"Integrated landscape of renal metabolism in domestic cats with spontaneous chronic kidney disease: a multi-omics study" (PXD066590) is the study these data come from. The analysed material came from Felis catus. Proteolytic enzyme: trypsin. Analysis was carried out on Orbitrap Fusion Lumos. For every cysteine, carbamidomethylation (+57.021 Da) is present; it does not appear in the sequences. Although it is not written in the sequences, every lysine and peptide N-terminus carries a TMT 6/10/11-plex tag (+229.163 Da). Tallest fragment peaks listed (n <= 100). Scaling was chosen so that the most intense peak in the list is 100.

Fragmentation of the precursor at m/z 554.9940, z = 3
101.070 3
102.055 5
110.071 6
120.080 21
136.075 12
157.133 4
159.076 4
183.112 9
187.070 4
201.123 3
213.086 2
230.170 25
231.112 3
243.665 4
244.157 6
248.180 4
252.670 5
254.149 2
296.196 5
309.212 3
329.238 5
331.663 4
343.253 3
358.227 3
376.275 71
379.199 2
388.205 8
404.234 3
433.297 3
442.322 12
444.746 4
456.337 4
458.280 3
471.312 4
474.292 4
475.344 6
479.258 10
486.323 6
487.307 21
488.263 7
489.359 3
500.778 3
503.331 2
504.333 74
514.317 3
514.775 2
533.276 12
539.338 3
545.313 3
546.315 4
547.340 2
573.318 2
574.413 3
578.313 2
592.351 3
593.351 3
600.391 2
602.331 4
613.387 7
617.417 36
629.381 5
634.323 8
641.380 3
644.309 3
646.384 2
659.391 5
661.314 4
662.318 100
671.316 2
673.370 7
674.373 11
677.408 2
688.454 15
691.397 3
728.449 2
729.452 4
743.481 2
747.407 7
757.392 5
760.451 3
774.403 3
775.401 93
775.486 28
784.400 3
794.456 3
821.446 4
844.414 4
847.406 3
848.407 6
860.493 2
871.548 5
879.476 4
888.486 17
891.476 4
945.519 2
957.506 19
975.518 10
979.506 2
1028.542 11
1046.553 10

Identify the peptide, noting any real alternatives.
SSEELLSALQK [0.99]

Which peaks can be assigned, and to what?
ion	m/z
b4	662.318
b5	775.401
y2	504.333
y1	376.275
y3	617.417
y5	775.486
intact tag	230.170
y2-NH3	487.307
b7-H2O	957.506
b6	888.486
y4	688.454
b3	533.276
b8-H2O	1028.542
b8	1046.553
b7	975.518
internal LS-H2O	183.112
a4	634.323
a5	747.407
y2-H2O	486.323
y2-NH3²⁺	244.157
Imm-E	102.055
y2²⁺	252.670
y6-NH3	871.548
b5-H2O	757.392
internal SA	159.076
Imm-Q	101.070
y3²⁺	309.212
b4-H2O	644.309
internal LS	201.123
b2	404.234
a6	860.493
y3-NH3	600.391

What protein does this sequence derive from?
Unconventional myosin-VI (MYO6, A0ABI7XDY8), residues 905 to 915.

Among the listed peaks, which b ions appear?
b2, b3, b4, b5, b6, b7 and b8.

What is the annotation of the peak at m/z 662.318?
The peak at m/z 662.318 comes from b4, that is, the first 4 residues (SSEE), charge 1+.

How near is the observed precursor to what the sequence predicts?
The theoretical value, m/z 554.9941, yields a relative error of -0.2 ppm.